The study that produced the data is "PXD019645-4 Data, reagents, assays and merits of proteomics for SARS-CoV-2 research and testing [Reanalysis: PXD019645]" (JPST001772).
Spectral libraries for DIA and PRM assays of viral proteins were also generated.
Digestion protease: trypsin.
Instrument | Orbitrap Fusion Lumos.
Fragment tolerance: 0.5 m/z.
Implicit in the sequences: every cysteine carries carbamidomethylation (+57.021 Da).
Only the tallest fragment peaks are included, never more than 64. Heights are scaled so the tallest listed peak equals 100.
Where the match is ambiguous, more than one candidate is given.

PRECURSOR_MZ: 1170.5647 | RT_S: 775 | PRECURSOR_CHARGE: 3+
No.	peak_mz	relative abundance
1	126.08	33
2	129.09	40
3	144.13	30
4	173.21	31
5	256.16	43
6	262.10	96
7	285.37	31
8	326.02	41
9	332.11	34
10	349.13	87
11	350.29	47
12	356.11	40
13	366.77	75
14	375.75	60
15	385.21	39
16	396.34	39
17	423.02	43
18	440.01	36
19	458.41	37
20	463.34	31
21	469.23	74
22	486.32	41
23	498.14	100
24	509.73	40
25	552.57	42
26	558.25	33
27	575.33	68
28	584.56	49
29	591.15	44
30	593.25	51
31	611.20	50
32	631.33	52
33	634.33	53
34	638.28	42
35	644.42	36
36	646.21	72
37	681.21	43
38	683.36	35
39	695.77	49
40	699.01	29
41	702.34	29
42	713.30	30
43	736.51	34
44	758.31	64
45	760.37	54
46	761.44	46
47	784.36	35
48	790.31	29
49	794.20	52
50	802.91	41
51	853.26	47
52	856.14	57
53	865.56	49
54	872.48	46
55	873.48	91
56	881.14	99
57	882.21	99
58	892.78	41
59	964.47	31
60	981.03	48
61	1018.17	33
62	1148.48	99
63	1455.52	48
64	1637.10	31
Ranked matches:
1. KLNSSGGGDSDMAAAQPGTEIFNLPAVTTSGSVSSR: good
Molecular formula: C145H237N43O56S
Precursor error: -0.5 ppm
Explained intensity: 21%
Backbone bonds with an ion: 9 of 35
Precursor neutral mass: 3508.672 Da
Residues whose order the peaks leave open: K1-N3, S4-G7, G8-D11, M12-A14, A15-T19, E20-L24, P25-V27, T28-V33, S35-R36
Identified fragments:
y2 262.10
y3 349.13
b3 356.11
b11 2+ 509.73
b7 644.42
b14 2+ 646.21
b19 2+ 873.48
y9 881.14
y12 1148.48